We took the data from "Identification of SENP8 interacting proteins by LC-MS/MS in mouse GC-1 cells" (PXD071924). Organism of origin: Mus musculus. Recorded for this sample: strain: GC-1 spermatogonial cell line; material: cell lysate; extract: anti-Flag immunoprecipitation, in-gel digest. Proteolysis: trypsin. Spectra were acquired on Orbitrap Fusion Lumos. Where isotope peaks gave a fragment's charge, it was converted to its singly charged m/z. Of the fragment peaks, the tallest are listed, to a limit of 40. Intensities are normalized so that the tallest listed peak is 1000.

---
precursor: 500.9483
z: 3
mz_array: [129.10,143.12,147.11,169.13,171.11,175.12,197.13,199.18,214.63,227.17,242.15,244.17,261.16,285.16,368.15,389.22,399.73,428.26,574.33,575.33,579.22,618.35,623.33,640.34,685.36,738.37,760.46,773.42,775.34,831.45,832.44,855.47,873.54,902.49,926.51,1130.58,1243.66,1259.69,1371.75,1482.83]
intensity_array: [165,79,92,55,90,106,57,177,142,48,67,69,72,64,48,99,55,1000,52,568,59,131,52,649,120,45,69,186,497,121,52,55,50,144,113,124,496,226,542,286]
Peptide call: LTGRIQEAGTEVVK (very weak, 35%); REGRVANVADVVSK with an M+1 precursor (very weak, 5%)
The evidence is split between these peptides.
Explained peaks for the leading candidate: 147.11 y1, 832.44 y8, 428.26 b4, 214.63 b4²⁺, 399.73 b7²⁺, 926.51 b9, 129.10 y1-H2O, 197.13 b2-H2O, 244.17 a3